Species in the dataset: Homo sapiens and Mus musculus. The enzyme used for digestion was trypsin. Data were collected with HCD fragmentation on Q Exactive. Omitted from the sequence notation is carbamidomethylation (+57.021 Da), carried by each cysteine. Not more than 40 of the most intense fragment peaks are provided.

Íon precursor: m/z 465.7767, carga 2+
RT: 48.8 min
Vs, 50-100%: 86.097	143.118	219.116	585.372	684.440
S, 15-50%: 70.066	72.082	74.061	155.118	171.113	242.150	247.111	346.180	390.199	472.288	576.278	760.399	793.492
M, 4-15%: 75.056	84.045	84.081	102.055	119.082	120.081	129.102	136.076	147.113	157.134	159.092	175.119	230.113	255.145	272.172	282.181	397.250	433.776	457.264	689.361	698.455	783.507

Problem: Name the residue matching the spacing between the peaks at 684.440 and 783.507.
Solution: Gap of 99.067 observed, consistent with residue mass 99.068 for valine (V).

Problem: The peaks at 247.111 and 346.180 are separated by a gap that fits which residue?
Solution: Measured gap 99.069 versus residue mass 99.068: a match to valine (V).

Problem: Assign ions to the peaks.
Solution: 175.119 y1 +R, 272.172 y2 +P, 472.288 y4 +SL, 585.372 y5 +L, 684.440 y6 +V, 783.507 y7 +V, 247.111 b2 +M[+15.9949]V, 346.180 b3 +V, 255.145 y2-NH3, 282.181 b3-CH4SO, 219.116 a2, 433.776 parent-CH4SO++, 457.264 parent-NH3++, 70.066 immonium P, 72.082 immonium V, 86.097 immonium L/I

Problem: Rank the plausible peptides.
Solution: M[+15.9949]VVLSLPR
Probability correct: 0.99
Other candidates: nothing close
Likely co-fragmented peptide: GIALWGGEK, 2+, precursor 465.76. Ions: 147.113 y1, 171.113 b2, 242.150 b3, 390.199 y4, 576.278 y5, 689.361 y6, 760.399 y7